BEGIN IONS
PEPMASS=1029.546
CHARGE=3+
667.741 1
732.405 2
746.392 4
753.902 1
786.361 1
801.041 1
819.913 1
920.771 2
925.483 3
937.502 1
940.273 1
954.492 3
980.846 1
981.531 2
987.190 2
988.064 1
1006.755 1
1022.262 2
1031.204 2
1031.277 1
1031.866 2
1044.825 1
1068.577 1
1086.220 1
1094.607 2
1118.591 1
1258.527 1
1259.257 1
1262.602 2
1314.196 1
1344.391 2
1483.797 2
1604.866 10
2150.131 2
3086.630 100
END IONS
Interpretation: LLSHC[Cysteinyl]LLVTLAAHLPAEFTPAVHASLDK
Estimated confidence: very low, 35%
Neutral mass: 3085.616 Da
Fragment matches: 3086.630 (precursor) | 1604.866 (b14) | 746.392 (b13++) | 2150.131 (b19) | 1094.607 (y21++) | 937.502 (y9) | 786.361 (b6)

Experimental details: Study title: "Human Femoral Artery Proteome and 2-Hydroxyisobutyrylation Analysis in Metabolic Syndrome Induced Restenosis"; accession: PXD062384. The sample is from Homo sapiens. Digestion of the proteins employed trypsin. MS/MS acquired on timsTOF Pro. Multiply charged fragments may be listed at their singly charged m/z, since the data were charge-deconvoluted.